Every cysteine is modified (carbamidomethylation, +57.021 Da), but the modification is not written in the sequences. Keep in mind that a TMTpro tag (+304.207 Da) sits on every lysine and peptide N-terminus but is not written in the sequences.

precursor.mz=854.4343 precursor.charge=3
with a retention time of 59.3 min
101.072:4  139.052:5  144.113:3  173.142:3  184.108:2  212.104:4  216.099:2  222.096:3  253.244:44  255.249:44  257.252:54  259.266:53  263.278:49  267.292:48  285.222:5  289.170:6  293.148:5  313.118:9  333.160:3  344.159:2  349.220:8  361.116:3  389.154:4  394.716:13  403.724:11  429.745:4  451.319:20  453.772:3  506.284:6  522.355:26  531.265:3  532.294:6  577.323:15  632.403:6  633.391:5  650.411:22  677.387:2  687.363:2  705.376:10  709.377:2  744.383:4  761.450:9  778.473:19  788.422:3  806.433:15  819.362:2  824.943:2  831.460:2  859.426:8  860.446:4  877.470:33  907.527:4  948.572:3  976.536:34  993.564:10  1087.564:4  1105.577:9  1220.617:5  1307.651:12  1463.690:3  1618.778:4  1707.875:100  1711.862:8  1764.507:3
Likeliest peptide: NSAQTAVEDSSSSSQQQAK
Confidence: 0.99
Competing matches: none close
Elemental formula: C91[13C]14H175N27[15N]4O42 | Theoretical neutral mass: 2560.2862 Da | Share of listed intensity explained: 35% | Backbone bonds with an ion: 15 of 18 | Neutral mass: 2560.281 Da | Order not fixed by the main ion series: N1-S2
Peak annotations: immonium Q at 101.072, y1 at 451.319, y5²⁺ at 453.772, b2 at 506.284, y2 at 522.355, y7-NH3²⁺ at 532.294, b3 at 577.323, y3-H2O at 632.403, y3-NH3 at 633.391, y3 at 650.411, a4 at 677.387, b4-H2O at 687.363, b4 at 705.376, y4-NH3 at 761.450, y4 at 778.473, b5-H2O at 788.422, b5 at 806.433, b6-NH3 at 860.446, b6 at 877.470, b7 at 976.536, y6 at 993.564, b8-H2O at 1087.564, b8 at 1105.577, b9 at 1220.617, b10 at 1307.651, b12-H2O at 1463.690

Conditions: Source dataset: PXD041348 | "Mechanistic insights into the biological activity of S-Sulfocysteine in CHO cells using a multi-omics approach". Derived from Cricetulus griseus. Conditions of this sample: run type: fraction series; strain: CHO-K1 GS; material: cells; extract: tryptic peptides, high pH reversed-phase fraction; fraction: fraction 1. Proteolysis was carried out with trypsin. MS/MS acquired on timsTOF Pro.